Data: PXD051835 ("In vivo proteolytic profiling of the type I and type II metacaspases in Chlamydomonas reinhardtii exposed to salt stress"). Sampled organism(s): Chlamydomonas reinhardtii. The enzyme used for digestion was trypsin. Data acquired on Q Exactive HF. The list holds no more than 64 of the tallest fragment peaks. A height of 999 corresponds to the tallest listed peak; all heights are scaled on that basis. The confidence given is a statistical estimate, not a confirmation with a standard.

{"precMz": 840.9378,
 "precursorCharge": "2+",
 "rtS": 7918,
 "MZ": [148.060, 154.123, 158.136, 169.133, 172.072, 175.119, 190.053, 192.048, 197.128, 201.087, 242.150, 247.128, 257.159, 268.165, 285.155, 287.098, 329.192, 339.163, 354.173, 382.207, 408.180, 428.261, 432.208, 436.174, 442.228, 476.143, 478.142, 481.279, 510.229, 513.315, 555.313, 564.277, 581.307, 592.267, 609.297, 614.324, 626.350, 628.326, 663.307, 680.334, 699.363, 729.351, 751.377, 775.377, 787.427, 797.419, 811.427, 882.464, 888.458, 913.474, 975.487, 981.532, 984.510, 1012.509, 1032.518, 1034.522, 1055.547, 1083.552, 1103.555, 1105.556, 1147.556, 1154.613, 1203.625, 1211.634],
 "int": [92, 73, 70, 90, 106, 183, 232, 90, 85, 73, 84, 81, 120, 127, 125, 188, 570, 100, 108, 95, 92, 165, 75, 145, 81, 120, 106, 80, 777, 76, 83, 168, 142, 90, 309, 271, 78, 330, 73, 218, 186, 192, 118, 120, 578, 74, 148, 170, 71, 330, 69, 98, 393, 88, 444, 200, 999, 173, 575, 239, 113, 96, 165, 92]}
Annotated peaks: [(175.119, "y1 +R"), (329.192, "y3 +PG"), (428.261, "y4 +V"), (614.324, "y6 +GE"), (729.351, "y7 +D"), (913.474, "y9 +AL"), (984.510, "y10 +A"), (1055.547, "y11 +A"), (1154.613, "y12 +V"), (1211.634, "y13 +G"), (339.163, "b3-NH3"), (510.229, "b5-NH3"), (609.297, "b6-NH3"), (680.334, "b7-NH3"), (751.377, "b8-NH3"), (169.133, "int VP-CO"), (172.072, "int NG"), (197.128, "int VP"), (242.150, "int VAA")]
Peptide candidates:
#1 QVQNGVAAALDGEVPGR (99%)
Molecular formula: C70H117N23O25 | Backbone bonds with an ion: 10 of 16 | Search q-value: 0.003 | Taxon: Chlamydomonas reinhardtii